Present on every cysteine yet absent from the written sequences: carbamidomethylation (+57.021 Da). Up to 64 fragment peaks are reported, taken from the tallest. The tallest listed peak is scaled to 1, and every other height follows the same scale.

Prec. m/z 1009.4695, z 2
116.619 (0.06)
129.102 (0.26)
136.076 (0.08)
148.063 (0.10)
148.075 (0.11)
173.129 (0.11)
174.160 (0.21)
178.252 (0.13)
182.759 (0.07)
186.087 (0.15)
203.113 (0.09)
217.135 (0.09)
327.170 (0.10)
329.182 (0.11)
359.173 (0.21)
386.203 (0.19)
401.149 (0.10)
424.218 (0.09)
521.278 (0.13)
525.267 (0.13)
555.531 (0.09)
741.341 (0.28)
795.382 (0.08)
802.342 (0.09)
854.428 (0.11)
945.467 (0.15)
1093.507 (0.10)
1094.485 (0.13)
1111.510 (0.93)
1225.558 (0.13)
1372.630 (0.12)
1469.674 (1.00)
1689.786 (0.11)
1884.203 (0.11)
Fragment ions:
ion	m/z
y1-H2O	129.102
Imm-Y	136.076
a2	173.129
internal QG	186.087
b3	329.182
internal PFN	359.173
b4	386.203
y3	424.218
y4	525.267
y6	741.341
y7	854.428
y9-H2O	1093.507
y9-NH3	1094.485
y9	1111.510
y10	1225.558
y11	1372.630
y12	1469.674
Ranking: {"SLQGYPFNPCLSETNYK": "99%"}
Modifications: only the fixed ones
Chemical formula: C90H132N22O29S
Theoretical neutral mass: 2016.9251 Da
Matched intensity: 69%
Cleavages seen: 10 of 16
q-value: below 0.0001
Protein: Probable arginine kinase ZC434.8 (ZC434.8, Q27535)
Order taken from the database: S1-Q3, P9-C10, S12-E13, N15-K17

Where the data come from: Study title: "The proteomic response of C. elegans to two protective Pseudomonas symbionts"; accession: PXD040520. The specimen is from Caenorhabditis elegans. Experimental condition: material: whole body; genotype: wild type; treatment: Escherichia coli OP50 (control); time: 12 h post L4 (young adult); medium: peptone-free medium plates. Peptides were generated by digestion with trypsin. The peptide ions were fragmented by HCD; the mass spectrometer was Orbitrap Fusion Lumos.